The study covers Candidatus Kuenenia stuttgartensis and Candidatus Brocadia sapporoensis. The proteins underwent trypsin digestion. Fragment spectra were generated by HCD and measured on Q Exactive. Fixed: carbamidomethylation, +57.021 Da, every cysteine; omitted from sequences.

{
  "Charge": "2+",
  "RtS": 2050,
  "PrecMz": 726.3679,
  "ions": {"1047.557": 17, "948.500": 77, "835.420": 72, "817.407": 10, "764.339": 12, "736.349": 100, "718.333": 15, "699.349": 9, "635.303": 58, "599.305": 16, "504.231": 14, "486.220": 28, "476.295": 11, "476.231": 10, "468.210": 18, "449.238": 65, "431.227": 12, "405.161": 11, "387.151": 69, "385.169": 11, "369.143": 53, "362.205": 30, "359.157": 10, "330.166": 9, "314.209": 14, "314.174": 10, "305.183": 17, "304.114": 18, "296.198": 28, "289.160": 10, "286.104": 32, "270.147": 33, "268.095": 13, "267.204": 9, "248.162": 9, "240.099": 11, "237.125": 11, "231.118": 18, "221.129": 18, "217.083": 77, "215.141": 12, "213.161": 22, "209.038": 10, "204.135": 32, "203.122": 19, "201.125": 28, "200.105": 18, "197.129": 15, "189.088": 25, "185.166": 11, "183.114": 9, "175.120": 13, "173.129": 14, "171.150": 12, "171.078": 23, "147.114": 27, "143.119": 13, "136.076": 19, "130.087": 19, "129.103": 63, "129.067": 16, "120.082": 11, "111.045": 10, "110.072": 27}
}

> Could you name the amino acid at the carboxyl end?
Lysine, K.

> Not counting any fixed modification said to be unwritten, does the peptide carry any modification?
No, nothing to report.

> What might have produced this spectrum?
TDSTVLVTGESGTGK
ID confidence: 99%

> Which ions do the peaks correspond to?
ion	m/z
y1	147.114
y2	204.135
y3	305.183
y4	362.205
y5	449.238
y7	635.303
y8	736.349
y9	835.420
y10	948.500
b2	217.083
b3	304.114
b4	405.161
b5	504.231
y1-18	129.103
y1-17	130.087
y5-18	431.227
y8-18	718.333
y9-18	817.407
b3-18	286.104
b4-18	387.151
b5-18	486.220
b6-18	599.305
a2	189.088
int TV-28	173.129
int TV-18	183.114
int VL-28	185.166
int TV	201.125
int VL	213.161
int TVL-18	296.198
int TVL	314.209

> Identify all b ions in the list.
b2, b3, b4 and b5.